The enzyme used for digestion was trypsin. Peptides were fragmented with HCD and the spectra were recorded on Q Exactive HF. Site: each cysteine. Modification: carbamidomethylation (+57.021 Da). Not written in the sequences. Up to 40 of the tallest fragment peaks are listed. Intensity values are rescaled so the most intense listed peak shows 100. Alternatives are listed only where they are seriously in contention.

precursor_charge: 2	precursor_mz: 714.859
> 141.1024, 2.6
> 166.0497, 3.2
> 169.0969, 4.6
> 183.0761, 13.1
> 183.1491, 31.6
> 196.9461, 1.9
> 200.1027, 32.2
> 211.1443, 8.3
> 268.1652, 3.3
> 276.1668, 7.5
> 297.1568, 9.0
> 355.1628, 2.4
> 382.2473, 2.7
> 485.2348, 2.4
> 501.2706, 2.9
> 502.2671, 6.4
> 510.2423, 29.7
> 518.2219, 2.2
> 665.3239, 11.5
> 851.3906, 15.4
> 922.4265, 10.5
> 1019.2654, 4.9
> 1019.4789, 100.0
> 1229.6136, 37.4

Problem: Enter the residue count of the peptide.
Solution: Residues: 13.

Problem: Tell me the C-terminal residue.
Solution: That is arginine (R).

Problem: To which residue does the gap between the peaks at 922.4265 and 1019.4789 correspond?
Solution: The step is 97.0524; proline (P) has residue mass 97.0528 and matches it.

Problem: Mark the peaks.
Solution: int. PA-CO at 141.1024, int. PA at 169.0969, b2-NH3+ at 183.0761, int. PI-CO at 183.1491, b2+ at 200.1027, int. PI at 211.1443, y2+ at 276.1668, b3+ at 297.1568, int. PAGE at 355.1628, y4-NH3+ at 485.2348, y4+ at 502.2671, y9++ at 510.2423, int. PAGEY at 518.2219, y5+ at 665.3239, y7+ at 851.3906, y8+ at 922.4265, y9+ at 1019.4789, y11+ at 1229.6136

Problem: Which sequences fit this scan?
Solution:
- AQPIPAGEYPETR (99%)

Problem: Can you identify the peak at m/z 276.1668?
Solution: The peak at m/z 276.1668 comes from y2+, that is, the last 2 residues (TR), charge 1+.